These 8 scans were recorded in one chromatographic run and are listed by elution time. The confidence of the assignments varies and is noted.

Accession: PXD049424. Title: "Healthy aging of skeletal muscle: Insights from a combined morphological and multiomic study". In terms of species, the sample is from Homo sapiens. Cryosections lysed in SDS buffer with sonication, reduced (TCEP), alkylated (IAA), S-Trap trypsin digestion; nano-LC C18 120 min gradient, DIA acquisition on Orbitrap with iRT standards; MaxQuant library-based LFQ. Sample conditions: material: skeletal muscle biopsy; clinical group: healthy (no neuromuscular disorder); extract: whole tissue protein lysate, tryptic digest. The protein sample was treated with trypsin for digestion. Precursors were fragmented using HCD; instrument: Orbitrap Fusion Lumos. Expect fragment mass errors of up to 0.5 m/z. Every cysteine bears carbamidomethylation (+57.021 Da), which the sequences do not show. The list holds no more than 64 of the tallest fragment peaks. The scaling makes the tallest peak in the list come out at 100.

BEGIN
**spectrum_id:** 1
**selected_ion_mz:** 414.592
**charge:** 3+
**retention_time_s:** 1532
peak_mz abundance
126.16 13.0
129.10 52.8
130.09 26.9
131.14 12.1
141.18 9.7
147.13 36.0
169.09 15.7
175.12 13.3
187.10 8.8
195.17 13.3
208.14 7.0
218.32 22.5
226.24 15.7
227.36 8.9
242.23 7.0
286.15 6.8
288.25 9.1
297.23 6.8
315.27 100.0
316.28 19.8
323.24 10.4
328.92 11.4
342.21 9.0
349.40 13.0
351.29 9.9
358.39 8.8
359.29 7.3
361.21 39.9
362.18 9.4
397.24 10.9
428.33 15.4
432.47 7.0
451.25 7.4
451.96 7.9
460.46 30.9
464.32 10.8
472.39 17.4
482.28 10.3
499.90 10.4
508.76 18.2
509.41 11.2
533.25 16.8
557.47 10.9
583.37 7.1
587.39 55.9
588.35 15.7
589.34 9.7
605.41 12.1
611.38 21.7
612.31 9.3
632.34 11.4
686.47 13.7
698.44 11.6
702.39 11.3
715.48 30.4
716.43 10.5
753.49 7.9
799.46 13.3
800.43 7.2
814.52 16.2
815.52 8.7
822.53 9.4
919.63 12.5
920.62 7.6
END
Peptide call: KPPPPT[Dehydrated]TLIPAK
Confidence in the match: uncertain
Runners-up: KPPPPTT[Dehydrated]LIPAK - outside chance
The site of the modification is ambiguous.
Precursor neutral mass: 1240.754 Da
Peak annotations (first sequence): 129.10 (y1-H2O+), 147.13 (y1+), 208.14 (b2-H2O+), 218.32 (y2+), 226.24 (b2+), 297.23 (y3-H2O+), 315.27 (y3+), 323.24 (b3+), 351.29 (b7++), 428.33 (y4+), 451.25 (y9-H2O++), 460.46 (y9++), 464.32 (b9++), 508.76 (y10++), 557.47 (y11++), 583.37 (b6-NH3+), 814.52 (b8+), 815.52 (b8+ 13C), 822.53 (y8+), 919.63 (y9+), 920.62 (y9+ 13C)

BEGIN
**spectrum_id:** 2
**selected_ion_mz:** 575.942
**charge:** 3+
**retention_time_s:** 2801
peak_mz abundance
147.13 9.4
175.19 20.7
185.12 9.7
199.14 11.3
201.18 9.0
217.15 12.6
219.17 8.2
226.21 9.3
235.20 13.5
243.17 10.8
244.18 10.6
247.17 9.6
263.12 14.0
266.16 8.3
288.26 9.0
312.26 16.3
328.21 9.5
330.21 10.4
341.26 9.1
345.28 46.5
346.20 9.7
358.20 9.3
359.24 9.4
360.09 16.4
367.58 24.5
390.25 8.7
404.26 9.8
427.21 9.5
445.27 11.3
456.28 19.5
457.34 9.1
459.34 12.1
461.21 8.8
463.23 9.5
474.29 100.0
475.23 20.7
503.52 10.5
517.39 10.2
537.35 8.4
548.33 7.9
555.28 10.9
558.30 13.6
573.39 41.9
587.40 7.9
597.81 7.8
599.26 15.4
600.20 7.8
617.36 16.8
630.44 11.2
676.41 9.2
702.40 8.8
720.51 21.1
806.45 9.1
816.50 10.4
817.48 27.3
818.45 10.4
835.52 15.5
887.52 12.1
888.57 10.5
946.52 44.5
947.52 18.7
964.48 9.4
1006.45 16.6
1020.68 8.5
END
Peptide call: NKDTGTYE[Dehydrated]DFVEGLR
Confidence in the match: uncertain
Runners-up: NKDTGTYED[Dehydrated]FVEGLR - uncertain
The site of the modification is ambiguous.
Precursor neutral mass: 1724.804 Da
Peak annotations (first sequence): 175.19 (y1+), 226.21 (b2-NH3+), 243.17 (b2+), 288.26 (y2+), 328.21 (y3-NH3+), 330.21 (a3+), 345.28 (y3+), 358.20 (b3+), 456.28 (y4-H2O+), 459.34 (b4+), 474.29 (y4+), 475.23 (y4+ 13C), 555.28 (y9++ or y5-H2O+), 573.39 (y5+), 617.36 (b6+), 720.51 (y6+), 806.45 (y14++), 835.52 (y7+), 946.52 (y8+), 947.52 (y8+ 13C), 1006.45 (b9+)

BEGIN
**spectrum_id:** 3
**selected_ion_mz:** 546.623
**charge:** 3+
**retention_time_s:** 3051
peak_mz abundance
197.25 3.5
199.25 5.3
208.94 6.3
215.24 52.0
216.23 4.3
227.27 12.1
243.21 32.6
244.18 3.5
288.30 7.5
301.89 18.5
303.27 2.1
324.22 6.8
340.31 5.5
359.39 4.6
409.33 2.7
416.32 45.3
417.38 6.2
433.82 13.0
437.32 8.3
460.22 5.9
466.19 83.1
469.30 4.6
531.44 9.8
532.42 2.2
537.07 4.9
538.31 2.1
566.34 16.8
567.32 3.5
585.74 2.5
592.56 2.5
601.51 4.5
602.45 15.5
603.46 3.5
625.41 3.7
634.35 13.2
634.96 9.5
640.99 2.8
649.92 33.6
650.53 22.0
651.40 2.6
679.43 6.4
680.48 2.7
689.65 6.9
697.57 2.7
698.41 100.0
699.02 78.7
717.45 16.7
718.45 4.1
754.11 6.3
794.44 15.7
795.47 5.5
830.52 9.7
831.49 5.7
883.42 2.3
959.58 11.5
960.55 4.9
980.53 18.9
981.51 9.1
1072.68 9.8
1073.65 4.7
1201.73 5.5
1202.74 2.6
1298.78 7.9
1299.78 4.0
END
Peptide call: unidentified
Precursor neutral mass: 1636.847 Da

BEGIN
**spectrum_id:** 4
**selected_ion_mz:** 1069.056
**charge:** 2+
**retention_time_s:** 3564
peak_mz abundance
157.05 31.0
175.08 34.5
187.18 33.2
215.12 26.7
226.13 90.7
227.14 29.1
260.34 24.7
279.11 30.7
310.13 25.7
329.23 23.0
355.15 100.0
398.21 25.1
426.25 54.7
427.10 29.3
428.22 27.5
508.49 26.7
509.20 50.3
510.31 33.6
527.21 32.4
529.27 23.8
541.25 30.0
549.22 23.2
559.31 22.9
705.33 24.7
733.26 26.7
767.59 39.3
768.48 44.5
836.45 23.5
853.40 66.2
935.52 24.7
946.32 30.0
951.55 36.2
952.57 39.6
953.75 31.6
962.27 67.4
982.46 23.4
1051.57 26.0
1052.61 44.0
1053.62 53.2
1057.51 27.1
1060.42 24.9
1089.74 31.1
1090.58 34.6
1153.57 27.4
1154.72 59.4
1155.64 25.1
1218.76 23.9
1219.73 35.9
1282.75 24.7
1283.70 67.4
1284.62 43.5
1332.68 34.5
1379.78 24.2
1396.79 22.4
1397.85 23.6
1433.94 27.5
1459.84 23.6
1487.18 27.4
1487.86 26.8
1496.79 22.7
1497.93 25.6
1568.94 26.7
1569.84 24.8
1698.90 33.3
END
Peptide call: no peptide assigned
Precursor neutral mass: 2136.097 Da

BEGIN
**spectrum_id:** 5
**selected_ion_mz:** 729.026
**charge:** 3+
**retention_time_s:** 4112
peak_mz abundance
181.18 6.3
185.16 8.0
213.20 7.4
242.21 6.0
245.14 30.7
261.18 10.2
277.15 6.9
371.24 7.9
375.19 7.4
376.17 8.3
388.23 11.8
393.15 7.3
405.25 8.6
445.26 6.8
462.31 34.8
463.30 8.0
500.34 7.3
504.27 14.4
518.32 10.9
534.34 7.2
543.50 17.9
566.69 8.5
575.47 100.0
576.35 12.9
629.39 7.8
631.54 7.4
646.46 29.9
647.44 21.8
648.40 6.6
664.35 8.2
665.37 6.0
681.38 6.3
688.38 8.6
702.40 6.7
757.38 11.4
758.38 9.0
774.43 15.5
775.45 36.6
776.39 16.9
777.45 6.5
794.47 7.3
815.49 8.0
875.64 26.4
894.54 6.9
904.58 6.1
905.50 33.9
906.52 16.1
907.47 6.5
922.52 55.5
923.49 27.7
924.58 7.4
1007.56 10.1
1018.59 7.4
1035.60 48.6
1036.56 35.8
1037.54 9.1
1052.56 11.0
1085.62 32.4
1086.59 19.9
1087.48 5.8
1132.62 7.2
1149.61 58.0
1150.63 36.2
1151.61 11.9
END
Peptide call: KIEFEQ[Deamidated]FLPMM[Oxidation]QAISNNK
Confidence in the match: uncertain
Runners-up: KIEFEQFLPMM[Oxidation]QAISNNK at M+1 - outside chance; KIEFEQFLP[Oxidation]MMQ[Deamidated]AISNNK - outside chance; KIEFEQFLPM[Oxidation]MQ[Deamidated]AISNNK - outside chance
Precursor neutral mass: 2184.056 Da
Peak annotations (first sequence): 242.21 (b2+), 261.18 (y2+), 371.24 (b3+), 375.19 (y3+), 445.26 (y4-NH3+), 462.31 (y4+), 463.30 (y4+ 13C), 500.34 (b4-H2O+), 518.32 (b4+), 575.47 (y5+ or y10++), 646.46 (y6+), 757.38 (y7-NH3+), 774.43 (y7+), 905.50 (b7-H2O+), 1018.59 (b8-H2O+), 1052.56 (y9+), 1132.62 (y10-NH3+), 1149.61 (y10+), 1150.63 (y10+ 13C)

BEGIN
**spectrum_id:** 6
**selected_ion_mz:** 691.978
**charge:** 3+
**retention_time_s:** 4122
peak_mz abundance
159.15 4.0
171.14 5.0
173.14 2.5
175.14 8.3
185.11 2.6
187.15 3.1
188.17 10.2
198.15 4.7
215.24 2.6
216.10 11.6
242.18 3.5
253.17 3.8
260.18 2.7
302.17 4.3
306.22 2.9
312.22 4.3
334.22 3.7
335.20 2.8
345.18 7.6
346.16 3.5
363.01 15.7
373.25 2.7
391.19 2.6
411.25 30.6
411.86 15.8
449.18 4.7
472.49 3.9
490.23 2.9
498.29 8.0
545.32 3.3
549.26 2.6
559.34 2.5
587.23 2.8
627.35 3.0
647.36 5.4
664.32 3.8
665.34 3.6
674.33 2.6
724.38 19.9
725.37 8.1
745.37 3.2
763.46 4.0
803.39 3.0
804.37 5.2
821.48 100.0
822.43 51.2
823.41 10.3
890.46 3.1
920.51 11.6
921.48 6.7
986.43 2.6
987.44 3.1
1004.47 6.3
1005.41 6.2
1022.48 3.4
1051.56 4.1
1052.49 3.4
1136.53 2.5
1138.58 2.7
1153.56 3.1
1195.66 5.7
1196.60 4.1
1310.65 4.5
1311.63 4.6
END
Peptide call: NTFWDVDGSMVPPEWHR at M+1
Confidence in the match: favoured
Precursor neutral mass: 2072.912 Da (M+1 peak)
Peak annotations: 159.15 (imm W), 175.14 (y1+), 188.17 (a2+), 198.15 (b2-H2O+), 216.10 (b2+), 312.22 (y2+), 345.18 (b3-H2O+), 363.01 (y5++ or b3+), 411.25 (y6++), 498.29 (y3+), 549.26 (b4+), 627.35 (y4+), 664.32 (b5+), 724.38 (y5+), 725.37 (y5+ 13C), 745.37 (b6-H2O+), 763.46 (b6+), 803.39 (y6-H2O+), 804.37 (y6-NH3+), 821.48 (y6+), 822.43 (y6+ 13C), 920.51 (y7+), 921.48 (y7+ 13C), 1004.47 (b9-H2O+), 1022.48 (b9+), 1051.56 (y8+), 1052.49 (y8+ 13C), 1138.58 (y9+), 1153.56 (b10+), 1195.66 (y10+), 1196.60 (y10+ 13C), 1310.65 (y11+), 1311.63 (y11+ 13C)

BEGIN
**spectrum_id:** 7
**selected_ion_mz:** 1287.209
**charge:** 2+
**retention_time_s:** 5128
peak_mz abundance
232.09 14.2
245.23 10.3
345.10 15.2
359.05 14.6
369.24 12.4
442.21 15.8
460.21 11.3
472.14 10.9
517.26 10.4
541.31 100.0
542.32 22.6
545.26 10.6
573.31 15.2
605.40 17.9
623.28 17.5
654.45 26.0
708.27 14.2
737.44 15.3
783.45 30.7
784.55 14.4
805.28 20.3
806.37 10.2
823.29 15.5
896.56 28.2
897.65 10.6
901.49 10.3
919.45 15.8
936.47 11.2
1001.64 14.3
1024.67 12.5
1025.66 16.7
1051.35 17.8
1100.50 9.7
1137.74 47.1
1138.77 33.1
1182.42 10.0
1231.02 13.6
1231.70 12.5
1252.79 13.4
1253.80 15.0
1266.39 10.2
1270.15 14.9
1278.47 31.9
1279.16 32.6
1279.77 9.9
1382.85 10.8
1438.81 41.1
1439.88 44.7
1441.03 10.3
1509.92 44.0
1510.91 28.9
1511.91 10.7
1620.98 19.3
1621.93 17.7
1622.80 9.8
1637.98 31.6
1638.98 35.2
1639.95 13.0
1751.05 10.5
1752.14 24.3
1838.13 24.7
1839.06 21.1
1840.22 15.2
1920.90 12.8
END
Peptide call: LPFNTYSIQAGEDLKIEIPVIGR
Confidence in the match: secure
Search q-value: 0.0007
Precursor neutral mass: 2572.403 Da
Peak annotations: 232.09 (y2+), 345.10 (y3+), 472.14 (b4+), 541.31 (y5+), 542.32 (y5+ 13C), 545.26 (a5+), 573.31 (b5+), 654.45 (y6+), 783.45 (y7+), 784.55 (y7+ 13C), 823.29 (b7+), 896.56 (y8+), 897.65 (y8+ 13C), 919.45 (b8-NH3+), 936.47 (b8+), 1024.67 (y9+), 1137.74 (y10+), 1138.77 (y10+ 13C), 1182.42 (y21++), 1252.79 (y11+), 1278.47 (precursor-H2O++), 1279.16 (precursor-NH3++), 1438.81 (y13+), 1439.88 (y13+ 13C), 1509.92 (y14+), 1510.91 (y14+ 13C), 1620.98 (y15-NH3+), 1621.93 (y15-NH3+ 13C), 1637.98 (y15+), 1638.98 (y15+ 13C), 1751.05 (y16+), 1838.13 (y17+), 1839.06 (y17+ 13C)

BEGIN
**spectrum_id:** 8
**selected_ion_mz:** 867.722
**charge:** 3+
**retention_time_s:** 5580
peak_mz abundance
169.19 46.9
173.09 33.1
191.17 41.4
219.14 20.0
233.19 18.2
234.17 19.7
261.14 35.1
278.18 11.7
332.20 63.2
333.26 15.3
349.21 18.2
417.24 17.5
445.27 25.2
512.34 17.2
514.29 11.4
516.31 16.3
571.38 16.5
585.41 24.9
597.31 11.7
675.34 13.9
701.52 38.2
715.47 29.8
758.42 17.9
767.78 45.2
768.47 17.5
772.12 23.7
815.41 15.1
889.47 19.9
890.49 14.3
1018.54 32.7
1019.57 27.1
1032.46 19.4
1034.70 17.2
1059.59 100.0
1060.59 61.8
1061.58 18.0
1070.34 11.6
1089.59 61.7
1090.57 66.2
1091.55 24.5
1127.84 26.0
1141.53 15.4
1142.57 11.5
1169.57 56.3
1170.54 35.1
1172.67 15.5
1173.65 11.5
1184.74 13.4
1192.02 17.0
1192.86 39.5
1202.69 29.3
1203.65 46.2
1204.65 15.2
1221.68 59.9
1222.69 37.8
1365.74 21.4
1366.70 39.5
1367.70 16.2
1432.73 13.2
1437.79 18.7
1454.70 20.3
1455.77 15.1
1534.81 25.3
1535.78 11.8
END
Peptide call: AFEDAAEEFHPYIPFFATFDSK, carrying a sodium ion in place of a proton (+21.982 Da) at an undetermined site
Confidence in the match: probable
Precursor neutral mass: 2600.144 Da
Peak annotations: 191.17 (a2+), 219.14 (b2+), 234.17 (y2+), 349.21 (y3+), 445.27 (b4-H2O+), 516.31 (b5-H2O+), 585.41 (b10++), 597.31 (y5+), 715.47 (b12++), 772.12 (b13++), 815.41 (y7+), 1032.46 (b9+), 1034.70 (y17++), 1059.59 (y9+), 1060.59 (y9+ 13C), 1070.34 (y18++), 1127.84 (y19++), 1141.53 (a10+), 1169.57 (b10+), 1170.54 (b10+ 13C), 1172.67 (y10+), 1173.65 (y10+ 13C), 1184.74 (b20++), 1192.02 (y20++), 1432.73 (y12+)